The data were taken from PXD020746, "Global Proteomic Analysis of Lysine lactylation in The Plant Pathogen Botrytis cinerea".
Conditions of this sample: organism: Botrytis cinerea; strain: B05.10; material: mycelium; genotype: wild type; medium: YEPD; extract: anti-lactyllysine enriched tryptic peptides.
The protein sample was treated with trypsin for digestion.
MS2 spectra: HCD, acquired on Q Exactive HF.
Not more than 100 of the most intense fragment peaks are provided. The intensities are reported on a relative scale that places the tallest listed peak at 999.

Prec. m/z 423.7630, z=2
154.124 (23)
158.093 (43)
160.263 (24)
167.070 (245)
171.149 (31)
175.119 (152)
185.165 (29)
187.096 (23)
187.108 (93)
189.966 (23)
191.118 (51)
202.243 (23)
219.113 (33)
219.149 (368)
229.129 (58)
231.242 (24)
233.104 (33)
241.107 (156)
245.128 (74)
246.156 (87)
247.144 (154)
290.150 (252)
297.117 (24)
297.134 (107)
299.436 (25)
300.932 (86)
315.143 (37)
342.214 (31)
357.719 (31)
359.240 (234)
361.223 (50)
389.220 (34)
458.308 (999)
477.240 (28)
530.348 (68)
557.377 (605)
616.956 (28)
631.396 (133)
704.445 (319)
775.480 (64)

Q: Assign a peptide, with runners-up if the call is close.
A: AAFVVLAR, 0.99

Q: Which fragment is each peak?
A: [(175.12, "y1"), (246.16, "y2"), (359.24, "y3"), (458.31, "y4"), (557.38, "y5"), (704.45, "y6"), (775.48, "y7"), (290.15, "b3"), (389.22, "b4"), (158.09, "y1-NH3"), (229.13, "y2-NH3"), (342.21, "y3-NH3"), (361.22, "a4"), (191.12, "internal AF-CO"), (219.11, "internal AF"), (219.15, "internal FV-CO"), (247.14, "internal FV")]